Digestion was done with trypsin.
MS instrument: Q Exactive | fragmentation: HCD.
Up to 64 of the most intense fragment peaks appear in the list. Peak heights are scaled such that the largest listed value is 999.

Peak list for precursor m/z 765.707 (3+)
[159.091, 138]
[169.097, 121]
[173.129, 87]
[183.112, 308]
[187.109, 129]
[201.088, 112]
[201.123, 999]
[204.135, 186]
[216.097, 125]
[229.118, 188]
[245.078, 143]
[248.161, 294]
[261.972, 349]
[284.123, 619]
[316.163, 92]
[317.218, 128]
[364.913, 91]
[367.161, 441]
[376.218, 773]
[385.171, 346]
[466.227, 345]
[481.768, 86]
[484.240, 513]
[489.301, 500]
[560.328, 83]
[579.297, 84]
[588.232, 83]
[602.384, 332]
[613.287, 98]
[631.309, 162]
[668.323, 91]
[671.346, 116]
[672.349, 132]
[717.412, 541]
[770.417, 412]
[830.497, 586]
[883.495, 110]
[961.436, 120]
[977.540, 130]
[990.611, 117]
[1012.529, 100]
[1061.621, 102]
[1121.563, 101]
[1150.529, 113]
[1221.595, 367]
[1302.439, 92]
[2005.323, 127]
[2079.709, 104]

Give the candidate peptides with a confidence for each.
EVPADTVFSQDEM[+15.9949]IDIIGATK 99%

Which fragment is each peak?
248.16	y2
376.22	y4
489.30	y5
602.38	y6
717.41	y7
830.50	y8
977.54	y9
1221.60	y11
229.12	b2
613.29	b6
201.12	a2
169.10	internal PA
216.10	internal SQ
245.08	internal DE
284.12	internal PAD
385.17	internal PADT
484.24	internal PADTV
631.31	internal PADTVF

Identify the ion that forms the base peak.
m/z 201.123 is labelled a2, which refers to the first 2 residues (EV), charge 1+, minus CO.

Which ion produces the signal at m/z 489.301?
You are looking at y5 at m/z 489.301, which corresponds to the last 5 residues (IGATK), charge 1+.

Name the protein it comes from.
60S ribosomal protein L3 (TRIADDRAFT_63703, B3RMI6, Trichoplax adhaerens), residues 210 to 230.